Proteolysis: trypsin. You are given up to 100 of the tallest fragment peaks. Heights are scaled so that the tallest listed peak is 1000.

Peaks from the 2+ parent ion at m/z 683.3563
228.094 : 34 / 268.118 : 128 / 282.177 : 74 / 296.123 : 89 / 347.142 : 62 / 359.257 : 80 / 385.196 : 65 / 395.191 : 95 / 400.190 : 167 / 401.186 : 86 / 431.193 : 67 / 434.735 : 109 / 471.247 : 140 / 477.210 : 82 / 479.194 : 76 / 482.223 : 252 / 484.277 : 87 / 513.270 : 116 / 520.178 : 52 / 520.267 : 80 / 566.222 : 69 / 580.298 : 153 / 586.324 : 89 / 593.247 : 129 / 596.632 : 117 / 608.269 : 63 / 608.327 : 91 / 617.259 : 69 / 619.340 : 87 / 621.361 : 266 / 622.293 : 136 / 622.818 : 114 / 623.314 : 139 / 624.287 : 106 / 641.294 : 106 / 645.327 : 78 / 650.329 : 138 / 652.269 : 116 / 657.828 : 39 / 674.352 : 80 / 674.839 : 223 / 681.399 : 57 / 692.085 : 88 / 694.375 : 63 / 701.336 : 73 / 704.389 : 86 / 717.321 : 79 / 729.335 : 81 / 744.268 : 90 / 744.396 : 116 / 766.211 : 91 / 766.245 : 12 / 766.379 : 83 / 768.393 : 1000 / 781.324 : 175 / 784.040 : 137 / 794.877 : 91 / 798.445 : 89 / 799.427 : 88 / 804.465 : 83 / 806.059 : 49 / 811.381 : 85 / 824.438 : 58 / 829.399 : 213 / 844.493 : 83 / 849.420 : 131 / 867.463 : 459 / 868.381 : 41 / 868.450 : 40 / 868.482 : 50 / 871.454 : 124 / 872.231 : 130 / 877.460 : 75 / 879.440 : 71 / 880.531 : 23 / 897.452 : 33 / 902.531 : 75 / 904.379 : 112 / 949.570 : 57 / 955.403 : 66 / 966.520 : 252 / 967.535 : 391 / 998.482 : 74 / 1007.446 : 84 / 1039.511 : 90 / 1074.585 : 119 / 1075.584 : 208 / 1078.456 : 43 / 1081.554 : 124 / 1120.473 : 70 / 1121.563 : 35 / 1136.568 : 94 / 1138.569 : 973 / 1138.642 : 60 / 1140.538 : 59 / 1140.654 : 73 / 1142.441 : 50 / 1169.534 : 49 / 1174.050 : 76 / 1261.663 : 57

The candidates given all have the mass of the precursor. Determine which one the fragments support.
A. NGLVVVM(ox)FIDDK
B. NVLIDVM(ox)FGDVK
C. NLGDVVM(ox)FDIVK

Candidate C. Match counts for b and y ions: 1 for A, 2 for B and 8 for C.

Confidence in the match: 0.99
Fragment matches: 768.393 [y6]; 1138.569 [y10]; 867.463 [y7]; 621.361 [y5]; 482.223 [b5-NH3]; 966.520 [y8]; 674.839 [prec-NH3^2]; 400.190 [b4]; 580.298 [b6-H2O]; 1081.554 [y9]; 1074.585 [y10-CH4SO]; 1007.446 [b9]; 674.352 [prec-H2O^2]; 902.531 [y8-CH4SO]; 1121.563 [y10-NH3]